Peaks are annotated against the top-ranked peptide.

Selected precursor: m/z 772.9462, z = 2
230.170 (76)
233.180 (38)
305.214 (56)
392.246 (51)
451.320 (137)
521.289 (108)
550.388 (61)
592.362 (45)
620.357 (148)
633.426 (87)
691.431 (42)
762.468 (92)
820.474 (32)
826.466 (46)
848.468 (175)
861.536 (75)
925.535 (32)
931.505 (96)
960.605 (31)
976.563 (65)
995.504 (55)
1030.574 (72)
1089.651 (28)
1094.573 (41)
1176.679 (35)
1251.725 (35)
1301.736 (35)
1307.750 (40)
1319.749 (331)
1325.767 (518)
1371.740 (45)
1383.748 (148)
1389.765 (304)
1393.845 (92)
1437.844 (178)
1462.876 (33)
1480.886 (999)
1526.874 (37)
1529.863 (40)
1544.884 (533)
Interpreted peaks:
y1+ +K(tmtpro)	451.320
y2+ +V	550.388
y4+ +EM(ox)	826.466
y5+ +V	925.535
b1+ +(tmtpro)-S	392.246
b2+ +E	521.289
b3+ +V	620.357
b5+ +VE	848.468
b6+ +M(ox)	995.504
b7+ +V	1094.573
y3-CH4SO+	633.426
y4-CH4SO+	762.468
y5-CH4SO+	861.536
y6-CH4SO+	960.605
y7-CH4SO+	1089.651
b6-CH4SO+	931.505
b7-CH4SO+	1030.574
a3+	592.362
a5+	820.474
parent+	1544.884
whole tag	305.214
Possible identities:
#1 (tmtpro)-SEVVEM(ox)VK(tmtpro), 0.99
Monoisotopic mass: 1543.8777 Da
Mass error: +0.1 ppm
Matched intensity: 39%
Cleavages seen: 7 of 7
Source protein: Phospholipid-transporting ATPase (Atp8a1, A0A8I5ZKC1)
Position in protein: 603-610
Precursor neutral mass: 1543.878 Da
Order taken from the database: none

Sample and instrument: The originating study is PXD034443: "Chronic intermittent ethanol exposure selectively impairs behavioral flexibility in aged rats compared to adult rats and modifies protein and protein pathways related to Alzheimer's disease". This sample is of Rattus norvegicus origin. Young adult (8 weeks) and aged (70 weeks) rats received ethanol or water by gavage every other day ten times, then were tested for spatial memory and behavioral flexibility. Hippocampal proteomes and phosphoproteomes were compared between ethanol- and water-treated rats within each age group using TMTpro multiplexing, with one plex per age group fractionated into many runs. Sample conditions: material: hippocampus; time: young adult (8 weeks old at start); tmt mix: ethanol gavage and water gavage rats; fraction: 20. Proteolysis: trypsin. Recorded on Q Exactive HF.